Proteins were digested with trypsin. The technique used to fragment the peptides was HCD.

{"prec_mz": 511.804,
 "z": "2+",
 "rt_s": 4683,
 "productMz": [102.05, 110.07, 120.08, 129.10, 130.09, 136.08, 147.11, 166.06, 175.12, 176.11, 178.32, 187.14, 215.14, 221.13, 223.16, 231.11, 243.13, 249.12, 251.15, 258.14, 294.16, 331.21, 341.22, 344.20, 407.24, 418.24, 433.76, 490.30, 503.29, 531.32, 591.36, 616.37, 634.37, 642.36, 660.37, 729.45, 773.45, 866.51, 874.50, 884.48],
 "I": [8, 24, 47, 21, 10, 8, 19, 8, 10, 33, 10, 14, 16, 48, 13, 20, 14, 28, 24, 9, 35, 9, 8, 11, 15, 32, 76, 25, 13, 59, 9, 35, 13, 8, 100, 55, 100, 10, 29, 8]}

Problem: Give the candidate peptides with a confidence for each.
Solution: [Carbamyl]-IHIINLEK, very likely

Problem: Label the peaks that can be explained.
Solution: [(102.05, "E immonium"), (110.07, "H immonium"), (129.10, "a1"), (130.09, "y1-17"), (147.11, "y1"), (258.14, "y2-18"), (294.16, "b2"), (341.22, "internal-IIN"), (407.24, "b3"), (433.76, "y7(2+)"), (503.29, "y4"), (616.37, "y5"), (634.37, "b5"), (729.45, "y6"), (866.51, "y7")]

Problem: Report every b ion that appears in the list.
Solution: b2, b3 and b5.